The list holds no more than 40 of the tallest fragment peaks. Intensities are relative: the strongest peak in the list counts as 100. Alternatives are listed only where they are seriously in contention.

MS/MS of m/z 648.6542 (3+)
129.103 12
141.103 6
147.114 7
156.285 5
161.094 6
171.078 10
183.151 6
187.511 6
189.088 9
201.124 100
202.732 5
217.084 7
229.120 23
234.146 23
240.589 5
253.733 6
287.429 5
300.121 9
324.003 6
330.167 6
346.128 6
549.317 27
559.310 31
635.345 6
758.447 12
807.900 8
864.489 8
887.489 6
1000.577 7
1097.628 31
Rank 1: DITSEEGDPLEAKPLDSK (confident, 99%)
Modifications: none
Theoretical neutral mass: 1942.9371 Da
Precursor error: +1.9 ppm
Cleavages seen: 10 of 17
From protein: Cleavage and polyadenylation specificity factor subunit 1 (LOC113499249, A0A7E5W4M1)
Position in protein: 166-183
Taxon: Trichoplusia ni
Observed mass: 1942.941 Da
Stretches of unproven order: D1-I2, S4-E6, G7-D8, A12-K13, P14-D16
Annotated peaks:
m/z 147.114: y1
m/z 234.146: y2
m/z 559.310: y5
m/z 758.447: y7
m/z 887.489: y8
m/z 1000.577: y9
m/z 1097.628: y10
m/z 549.317: y10(2+)
m/z 635.345: y12(2+)
m/z 807.900: y15(2+)
m/z 229.120: b2
m/z 330.167: b3
m/z 129.103: y1-H2O
m/z 201.124: a2
m/z 161.094: TS-CO internal
m/z 171.078: TS-H2O internal
m/z 189.088: TS internal
m/z 217.084: SE internal
m/z 346.128: SEE internal

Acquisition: Biological source: Trichoplusia ni. Proteolysis was carried out with trypsin. The instrument was Orbitrap Exploris 480, and the fragmentation method was HCD.